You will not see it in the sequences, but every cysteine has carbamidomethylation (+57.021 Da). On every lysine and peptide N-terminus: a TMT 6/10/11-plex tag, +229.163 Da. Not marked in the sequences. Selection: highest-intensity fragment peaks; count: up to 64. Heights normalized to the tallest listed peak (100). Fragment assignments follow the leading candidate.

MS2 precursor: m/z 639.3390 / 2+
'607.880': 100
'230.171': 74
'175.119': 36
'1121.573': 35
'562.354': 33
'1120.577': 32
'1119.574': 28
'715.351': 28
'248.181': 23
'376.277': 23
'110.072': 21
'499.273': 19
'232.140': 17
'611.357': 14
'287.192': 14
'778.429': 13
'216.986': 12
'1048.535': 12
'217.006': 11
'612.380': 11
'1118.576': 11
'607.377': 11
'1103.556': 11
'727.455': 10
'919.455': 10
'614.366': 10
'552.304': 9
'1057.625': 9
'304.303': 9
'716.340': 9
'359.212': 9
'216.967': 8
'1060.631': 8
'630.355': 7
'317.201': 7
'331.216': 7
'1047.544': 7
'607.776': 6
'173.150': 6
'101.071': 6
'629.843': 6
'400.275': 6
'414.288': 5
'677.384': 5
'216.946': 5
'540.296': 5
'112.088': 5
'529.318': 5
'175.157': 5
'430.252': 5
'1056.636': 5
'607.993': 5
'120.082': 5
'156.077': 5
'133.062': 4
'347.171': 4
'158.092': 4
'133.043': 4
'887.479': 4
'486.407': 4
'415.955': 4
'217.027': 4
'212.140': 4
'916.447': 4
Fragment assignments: 230.171 [cleaved tag]; 175.119 [y_1]; 1103.556 [b_8]; 727.455 [b_5]; 919.455 [y_8]; 614.366 [b_4]; 359.212 [b_1]; 331.216 [a_1]; 112.088 [immonium R-NH3]; 430.252 [b_2]; 158.092 [y_1-NH3]; 133.043 [immonium C(cam)]; 887.479 [b_6]
Suggested sequence: EALALCTDR
Estimated probability: 90%
Mods: only the fixed ones | Theoretical neutral mass: 1276.6648 Da | Intensity explained: 23% | Backbone bonds with an ion: 6 of 8 | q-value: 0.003 | Observed mass: 1276.663 Da | Residues whose order the peaks leave open: L3-A4, T7-D8

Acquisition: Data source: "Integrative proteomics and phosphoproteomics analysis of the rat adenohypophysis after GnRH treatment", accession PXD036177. Species sampled: Rattus norvegicus. Experimental condition: material: adenohypophysis; multiplexed conditions: negative control and GnRH (gonadorelin) treated. The digest was prepared with trypsin. The fragmentation method was HCD, and the measurements were made on Q Exactive HF.